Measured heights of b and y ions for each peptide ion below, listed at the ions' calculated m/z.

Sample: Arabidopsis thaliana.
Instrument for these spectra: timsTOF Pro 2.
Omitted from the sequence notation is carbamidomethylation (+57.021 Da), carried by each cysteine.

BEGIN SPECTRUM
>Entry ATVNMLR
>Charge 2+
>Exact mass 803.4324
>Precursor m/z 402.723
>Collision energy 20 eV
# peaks
419.243,99.4 [y3] | 517.244,77.6 [b5] | 533.286,44.7 [y4] | 632.355,100.0 [y5] | 733.403,31.7 [y6]
END SPECTRUM

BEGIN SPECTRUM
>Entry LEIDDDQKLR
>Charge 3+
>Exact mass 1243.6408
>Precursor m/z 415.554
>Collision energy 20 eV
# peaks
387.709,84.7 [y6^2] | 416.298,57.9 [y3] | 445.222,77.5 [y7^2] | 501.764,100.0 [y8^2] | 544.357,27.8 [y4]
566.286,65.5 [y9^2] | 586.272,42.6 [b5] | 659.383,32.5 [y5] | 701.299,58.8 [b6] | 774.410,34.9 [y6]
889.437,45.0 [y7] | 957.452,36.8 [b8]
END SPECTRUM

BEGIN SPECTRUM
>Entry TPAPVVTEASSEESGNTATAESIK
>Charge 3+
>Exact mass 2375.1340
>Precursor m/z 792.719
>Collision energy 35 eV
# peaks
270.145,24.0 [b3] | 347.229,41.8 [y3] | 466.266,10.2 [b5] | 476.271,62.6 [y4] | 565.334,61.3 [b6]
648.356,94.2 [y6] | 666.382,10.2 [b7] | 719.393,26.2 [y7] | 755.847,100.0 [y15^2] | 795.425,38.2 [b8]
820.441,86.7 [y8] | 855.887,74.2 [y17^2] | 866.462,22.2 [b9] | 906.411,35.1 [y18^2] | 934.484,22.2 [y9]
953.494,25.3 [b10] | 991.505,60.0 [y10] | 1005.479,37.3 [y20^2] | 1040.526,24.4 [b11] | 1078.537,48.0 [y11]
1169.568,40.0 [b12] | 1207.580,42.7 [y12]
END SPECTRUM

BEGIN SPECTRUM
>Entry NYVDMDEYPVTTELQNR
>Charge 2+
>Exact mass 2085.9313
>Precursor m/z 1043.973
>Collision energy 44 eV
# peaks
278.114,26.4 [b2] | 377.182,65.0 [b3] | 492.209,35.5 [b4] | 659.347,21.3 [y5] | 738.276,33.0 [b6]
760.395,100.0 [y6] | 861.442,51.3 [y7] | 867.319,30.0 [b7] | 1030.382,41.6 [b8] | 1057.564,43.1 [y9]
1220.627,12.7 [y10] | 1428.599,33.5 [b12]
END SPECTRUM

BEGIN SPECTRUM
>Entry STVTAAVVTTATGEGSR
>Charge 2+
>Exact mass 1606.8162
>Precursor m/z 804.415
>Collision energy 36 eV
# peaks
288.155,100.0 [b3] | 606.284,8.9 [y6] | 677.321,79.2 [y7] | 729.414,79.2 [b8] | 778.369,60.4 [y8]
879.417,94.0 [y9] | 978.485,58.4 [y10] | 1077.553,57.4 [y11] | 1219.628,72.3 [y13] | 1320.675,99.0 [y14]
END SPECTRUM

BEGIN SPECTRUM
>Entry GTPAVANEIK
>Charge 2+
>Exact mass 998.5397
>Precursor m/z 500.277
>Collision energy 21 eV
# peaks
426.235,65.4 [b5] | 574.320,95.3 [y5] | 673.388,85.1 [y6] | 744.425,43.9 [y7] | 841.478,100.0 [y8]
END SPECTRUM

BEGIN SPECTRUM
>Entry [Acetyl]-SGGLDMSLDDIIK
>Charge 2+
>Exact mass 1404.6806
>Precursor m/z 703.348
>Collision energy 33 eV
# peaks
244.093,86.5 [b3] | 357.177,55.1 [b4] | 373.281,100.0 [y3] | 472.204,73.1 [b5] | 488.308,31.4 [y4]
603.244,38.5 [b6] | 603.335,14.7 [y5] | 716.419,56.4 [y6] | 803.451,75.6 [y7] | 934.491,94.9 [y8]
1049.518,57.0 [y9]
END SPECTRUM

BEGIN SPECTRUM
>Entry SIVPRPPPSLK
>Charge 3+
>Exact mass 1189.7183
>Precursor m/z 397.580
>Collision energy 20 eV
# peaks
260.197,100.0 [y2] | 446.274,95.5 [y8^2] | 495.808,56.4 [y9^2] | 638.387,35.2 [y6] | 844.504,36.3 [b8]
891.541,67.0 [y8]
END SPECTRUM

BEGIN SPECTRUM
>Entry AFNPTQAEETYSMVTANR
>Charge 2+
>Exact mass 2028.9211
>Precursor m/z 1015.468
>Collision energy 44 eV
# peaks
219.113,100.0 [b2] | 333.156,78.1 [b3] | 360.199,86.1 [y3] | 461.247,53.7 [y4] | 560.315,60.3 [y5]
659.315,41.7 [b6] | 691.356,62.9 [y6] | 730.352,43.0 [b7] | 778.388,65.6 [y7] | 859.394,70.2 [b8]
941.451,74.9 [y8] | 1042.499,75.5 [y9] | 1089.485,47.0 [b10] | 1171.541,28.5 [y10] | 1300.584,39.1 [y11]
1339.580,49.7 [b12] | 1371.621,20.5 [y12]
END SPECTRUM

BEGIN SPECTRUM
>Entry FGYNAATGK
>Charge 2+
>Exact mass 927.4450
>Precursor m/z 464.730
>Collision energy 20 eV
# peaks
305.182,15.9 [y3] | 376.219,22.9 [y4] | 447.256,60.2 [y5] | 561.299,100.0 [y6] | 724.362,51.8 [y7]
725.325,67.7 [b7] | 781.384,54.7 [y8]
END SPECTRUM

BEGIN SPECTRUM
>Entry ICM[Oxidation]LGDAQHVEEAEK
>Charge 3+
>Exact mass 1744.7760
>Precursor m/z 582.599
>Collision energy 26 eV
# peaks
274.122,69.8 [b2] | 421.157,100.0 [b3] | 476.235,31.4 [y4] | 485.235,43.4 [y8^2] | 520.754,56.6 [y9^2]
605.278,79.2 [y5] | 606.778,67.3 [y11^2] | 663.320,79.9 [y12^2] | 704.346,79.9 [y6] | 736.838,90.6 [y13^2]
816.853,90.6 [y14^2] | 841.405,45.3 [y7] | 969.464,35.2 [y8] | 1040.501,47.2 [y9] | 1155.528,31.4 [y10]
1212.549,33.3 [y11]
END SPECTRUM

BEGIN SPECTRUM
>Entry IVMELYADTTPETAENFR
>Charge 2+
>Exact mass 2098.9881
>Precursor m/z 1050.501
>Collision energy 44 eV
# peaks
436.230,75.3 [y3] | 473.243,81.9 [b4] | 586.327,92.8 [b5] | 636.310,76.8 [y5] | 749.390,31.2 [b6]
820.427,66.7 [b7] | 935.454,29.7 [b8] | 963.453,100.0 [y8] | 1036.502,60.2 [b9] | 1064.501,39.8 [y9]
1137.550,56.5 [b10] | 1165.548,60.2 [y10] | 1280.575,37.7 [y11] | 1351.612,43.5 [y12] | 1514.676,46.4 [y13]
END SPECTRUM

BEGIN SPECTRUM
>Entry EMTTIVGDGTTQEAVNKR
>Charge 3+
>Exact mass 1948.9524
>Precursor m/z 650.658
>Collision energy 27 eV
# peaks
417.257,31.6 [y3] | 463.186,70.3 [b4] | 576.270,11.2 [b5] | 587.362,36.8 [y5] | 638.318,48.7 [y12^2]
675.338,32.0 [b6] | 687.852,100.0 [y13^2] | 716.405,36.4 [y6] | 744.394,47.6 [y14^2] | 794.918,30.9 [y15^2]
845.442,50.5 [y16^2]
END SPECTRUM